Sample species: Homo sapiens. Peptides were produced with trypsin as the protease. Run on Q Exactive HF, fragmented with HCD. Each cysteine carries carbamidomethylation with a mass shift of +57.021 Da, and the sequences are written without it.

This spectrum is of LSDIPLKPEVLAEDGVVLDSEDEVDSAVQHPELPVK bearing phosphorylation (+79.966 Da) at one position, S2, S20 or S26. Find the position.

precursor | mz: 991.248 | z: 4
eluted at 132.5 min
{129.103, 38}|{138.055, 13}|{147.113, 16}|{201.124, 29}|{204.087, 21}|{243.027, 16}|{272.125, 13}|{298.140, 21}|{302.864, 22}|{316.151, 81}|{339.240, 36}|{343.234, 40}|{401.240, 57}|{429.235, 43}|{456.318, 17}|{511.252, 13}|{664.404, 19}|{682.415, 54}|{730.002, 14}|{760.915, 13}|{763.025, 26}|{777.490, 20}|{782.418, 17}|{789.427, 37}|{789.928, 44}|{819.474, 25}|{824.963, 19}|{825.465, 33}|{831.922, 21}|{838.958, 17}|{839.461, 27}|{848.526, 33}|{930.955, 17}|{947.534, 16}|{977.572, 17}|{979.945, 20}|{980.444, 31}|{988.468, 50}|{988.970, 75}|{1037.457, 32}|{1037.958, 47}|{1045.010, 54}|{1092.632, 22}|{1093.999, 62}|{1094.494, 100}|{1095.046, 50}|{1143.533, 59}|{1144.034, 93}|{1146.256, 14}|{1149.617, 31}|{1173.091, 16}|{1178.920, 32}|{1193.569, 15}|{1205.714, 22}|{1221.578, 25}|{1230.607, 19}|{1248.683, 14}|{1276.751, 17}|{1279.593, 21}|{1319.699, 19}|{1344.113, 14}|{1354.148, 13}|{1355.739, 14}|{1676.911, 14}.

The modification must be on S20, not on S26, to fit y15^2+ at 831.922 and y12 at 1319.699. Ion(s) b3 at 316.151, y19^2+ at 1093.999 and y20^2+ at 1143.533: match for S20, no match for S2. The residue carrying it is S20: LSDIPLKPEVLAEDGVVLDS(ph)EDEVDSAVQHPELPVK.

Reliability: almost certain, 98%
Peak labels: [(147.11, "y1"), (343.23, "y3"), (456.32, "y4"), (682.42, "y6"), (819.47, "y7"), (947.53, "y8"), (1319.70, "y12"), (831.92, "y15^2+"), (979.95, "y17^2+"), (1037.46, "y18^2+"), (1094.00, "y19^2+"), (1143.53, "y20^2+"), (1221.58, "y22^2+"), (201.12, "b2"), (316.15, "b3"), (429.24, "b4"), (1092.63, "b10"), (1205.71, "b11"), (1276.75, "b12"), (760.92, "b14^2+"), (789.43, "b15^2+"), (1676.91, "b16"), (838.96, "b16^2+"), (129.10, "y1-18"), (664.40, "y6-18"), (930.96, "y17-98^2+"), (988.47, "y18-98^2+"), (1045.01, "y19-98^2+"), (298.14, "b3-18"), (401.24, "a4"), (272.13, "int. DGV"), (339.24, "int. PLK"), (789.93, "b15^2+ iso1"), (839.46, "b16^2+ iso1"), (980.44, "y17^2+ iso1"), (988.97, "y18-98^2+ iso1"), (1037.96, "y18^2+ iso1"), (1094.49, "y19^2+ iso1"), (1144.03, "y20^2+ iso1")]